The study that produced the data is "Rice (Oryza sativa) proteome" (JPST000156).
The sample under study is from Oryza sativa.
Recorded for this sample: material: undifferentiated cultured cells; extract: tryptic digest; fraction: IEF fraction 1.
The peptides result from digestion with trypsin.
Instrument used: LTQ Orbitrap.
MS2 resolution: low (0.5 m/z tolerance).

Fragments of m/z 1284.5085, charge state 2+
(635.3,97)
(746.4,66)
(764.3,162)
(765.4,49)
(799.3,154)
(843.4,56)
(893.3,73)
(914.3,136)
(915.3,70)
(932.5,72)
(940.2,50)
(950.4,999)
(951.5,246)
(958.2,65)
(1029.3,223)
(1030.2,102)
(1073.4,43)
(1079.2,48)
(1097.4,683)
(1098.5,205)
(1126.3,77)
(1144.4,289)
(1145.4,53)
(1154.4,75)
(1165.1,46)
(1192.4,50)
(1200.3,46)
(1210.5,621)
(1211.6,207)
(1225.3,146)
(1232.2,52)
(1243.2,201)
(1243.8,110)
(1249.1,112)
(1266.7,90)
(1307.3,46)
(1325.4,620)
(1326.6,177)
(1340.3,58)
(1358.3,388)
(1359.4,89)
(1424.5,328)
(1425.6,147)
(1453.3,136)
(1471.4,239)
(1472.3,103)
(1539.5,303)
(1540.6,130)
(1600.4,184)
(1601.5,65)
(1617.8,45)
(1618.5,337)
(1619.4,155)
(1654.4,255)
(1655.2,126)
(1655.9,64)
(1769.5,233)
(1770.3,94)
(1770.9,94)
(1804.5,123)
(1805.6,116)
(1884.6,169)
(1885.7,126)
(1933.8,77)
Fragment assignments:
950.4: y8
1097.4: y9
1210.5: y10
1325.4: y11
1358.3: b13
1618.5: b15
1424.5: y12
1539.5: y13
1144.4: b11
1654.4: y14
951.5: y8 13C
1471.4: b14
1769.5: y15
1029.3: b10
1211.6: y10 13C
1098.5: y9 13C
1243.2: b12
1600.4: b15-H2O
1326.6: y11 13C
1884.6: y16
764.3: y6
1619.4: b15 13C
799.3: b8
1425.6: y12 13C
1225.3: b12-H2O
1453.3: b14-H2O
914.3: b9
1540.6: y13 13C
1885.7: y16 13C
1804.5: b17
1805.6: b17 13C
1249.1: y22²⁺
1472.3: b14 13C
1030.2: b10 13C
635.3: y5
1359.4: b13 13C
1126.3: b11-H2O
1933.8: b18
893.3: y7
915.3: b9 13C
1601.5: b15-H2O 13C
1340.3: b13-H2O
1145.4: b11 13C
1192.4: y10-H2O
765.4: y6 13C
1079.2: y9-H2O
1165.1: y20²⁺
1307.3: y11-H2O
1200.3: y21²⁺
Leading candidate: APAADEEDDDDVDLFGEETEEEK - 99%
Modified residues: none
Precursor error: -6.6 ppm
Cleavages seen: 15 of 22
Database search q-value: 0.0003
Measured neutral mass: 2567.002 Da
Order not shown by the fragments: A4-E7, T19-K23